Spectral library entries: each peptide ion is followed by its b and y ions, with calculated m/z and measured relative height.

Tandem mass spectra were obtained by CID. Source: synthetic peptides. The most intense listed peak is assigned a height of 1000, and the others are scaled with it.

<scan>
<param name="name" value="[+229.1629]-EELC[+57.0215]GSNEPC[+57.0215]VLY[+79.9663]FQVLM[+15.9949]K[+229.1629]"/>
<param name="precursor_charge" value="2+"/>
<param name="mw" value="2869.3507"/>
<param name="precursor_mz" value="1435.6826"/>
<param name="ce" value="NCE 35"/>
<moz>488.255 523.311 601.339 636.395 733.390 735.464 761.370 818.392 863.522 905.424 926.453 983.474 1010.591 1019.467 1026.990 1055.501 1135.517 1148.509 1192.059 1245.562 1253.620 1256.580 1366.704 1405.593 1465.773 1504.661 1617.745 1625.803 1722.856 1851.899 1860.775 1965.942</moz>
<abundance>60 60 90 90 40 80 160 120 90 100 30 30 130 310 30 30 290 1000 60 50 280 50 140 200 50 170 180 100 510 10 120 80</abundance>
<label>"b2" "y2" "b3" "y3" "y9^2" "y4" "b4" "b5" "y5" "b6" "y12^2" "y13^2" "y6" "b7" "y14^2" "y15^2" "y16^2" "b8" "y17^2" "b9" "y7" "y18^2" "y8" "b10" "y9" "b11" "b12" "y10" "y11" "y12" "b13" "y13"</label>
</scan>

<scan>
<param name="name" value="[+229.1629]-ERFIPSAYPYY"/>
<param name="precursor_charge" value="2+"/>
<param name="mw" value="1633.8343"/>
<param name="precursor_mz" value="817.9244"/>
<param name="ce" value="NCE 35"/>
<moz>345.145 359.213 436.763 442.197 480.279 515.314 515.798 597.329 605.261 645.856 662.382 727.388 775.466 860.383 872.519 959.551 973.467 1030.588 1193.652 1276.636</moz>
<abundance>60 10 10 320 30 10 100 420 80 390 30 570 220 110 10 30 10 210 1000 20</abundance>
<label>"y2" "b1" "b5^2" "y3" "b6^2" "b2" "b7^2" "b8^2" "y4" "b9^2" "b3" "b10^2" "b4" "y7" "b5" "b6" "y8" "b7" "b8" "y10"</label>
</scan>

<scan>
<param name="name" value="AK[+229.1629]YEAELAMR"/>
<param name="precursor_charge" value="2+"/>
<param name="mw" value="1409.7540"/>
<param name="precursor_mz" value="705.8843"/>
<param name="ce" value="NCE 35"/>
<moz>306.159 345.684 377.197 410.205 429.302 461.248 490.281 491.737 517.790 553.308 592.366 618.828 619.323 670.366 690.360 721.408 819.403 921.488 1034.572 1105.609 1236.650</moz>
<abundance>10 50 1000 30 60 20 550 160 30 30 40 750 270 50 120 30 170 290 470 300 760</abundance>
<label>"y2" "y6^2" "y3" "y7^2" "b2" "b6^2" "y4" "y8^2" "b7^2" "b8^2" "b3" "b9^2" "y5" "y9^2" "y6" "b4" "y7" "b6" "b7" "b8" "b9"</label>
</scan>

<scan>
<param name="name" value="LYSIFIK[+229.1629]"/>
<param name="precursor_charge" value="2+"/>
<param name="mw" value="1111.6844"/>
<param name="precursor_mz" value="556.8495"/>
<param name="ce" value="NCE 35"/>
<moz>277.155 364.187 375.260 376.276 418.776 477.271 489.360 500.307 624.339 636.428 737.423 749.512 836.544</moz>
<abundance>130 120 30 820 50 100 700 30 140 1000 180 130 310</abundance>
<label>"b2" "b3" "y4^2" "y1" "y5^2" "b4" "y2" "y6^2" "b5" "y3" "b6" "y4" "y5"</label>
</scan>

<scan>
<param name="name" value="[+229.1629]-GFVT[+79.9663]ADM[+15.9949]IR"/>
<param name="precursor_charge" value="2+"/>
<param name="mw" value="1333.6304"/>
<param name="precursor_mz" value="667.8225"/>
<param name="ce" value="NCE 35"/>
<moz>287.192 288.203 401.662 434.260 435.238 524.730 533.328 550.265 621.302 714.343 785.380 802.316 900.407 901.385 1047.442 1048.453 1160.526</moz>
<abundance>20 50 30 70 450 30 200 140 1000 80 40 400 400 140 50 40 80</abundance>
<label>"b1" "y2" "y6^2" "b2" "y3" "y8^2" "b3" "y4" "y5" "b4" "b5" "y6" "b6" "y7" "b7" "y8" "b8"</label>
</scan>

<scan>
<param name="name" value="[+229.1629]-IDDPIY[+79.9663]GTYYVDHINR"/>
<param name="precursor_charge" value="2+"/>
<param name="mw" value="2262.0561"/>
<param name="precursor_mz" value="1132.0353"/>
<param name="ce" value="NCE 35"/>
<moz>343.254 458.281 539.305 540.267 573.308 654.332 670.361 753.400 783.445 845.885 903.398 916.464 960.912 1026.475 1044.979 1079.527 1083.496 1237.596 1510.670 1593.710 1609.739 1690.762 1724.766 1805.789 1920.816</moz>
<abundance>30 110 140 30 390 20 10 10 10 20 10 30 20 20 10 20 1000 30 10 60 20 280 80 60 20</abundance>
<label>"b1" "b2" "y4" "y8^2" "b3" "y5" "b4" "y6" "b5" "y13^2" "y14^2" "y7" "y15^2" "b6" "b15^2" "y8" "b7" "y10" "b10" "y12" "b11" "y13" "b12" "y14" "y15"</label>
</scan>

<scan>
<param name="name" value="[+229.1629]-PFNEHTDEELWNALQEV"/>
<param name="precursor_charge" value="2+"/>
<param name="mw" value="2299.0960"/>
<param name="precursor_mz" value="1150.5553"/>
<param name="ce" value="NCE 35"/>
<moz>559.309 588.334 664.801 673.352 717.377 721.344 792.370 814.383 854.436 856.892 859.431 871.405 906.923 955.484 963.465 972.515 987.447 1027.495 1070.510 1092.016 1101.557 1199.553 1230.600 1328.596 1441.680 1583.734 1627.759 1741.802 1812.839 1925.923</moz>
<abundance>10 10 90 30 40 180 30 110 50 10 30 350 1000 70 190 60 20 320 110 580 20 40 10 110 130 20 120 50 30 30</abundance>
<label>"y5" "b3" "b9^2" "y6" "b4" "b10^2" "y13^2" "b11^2" "b5" "y14^2" "y7" "b12^2" "b13^2" "b6" "b14^2" "y8" "y16^2" "b15^2" "b7" "b16^2" "y9" "b8" "y10" "b9" "b10" "y13" "b11" "b12" "b13" "b14"</label>
</scan>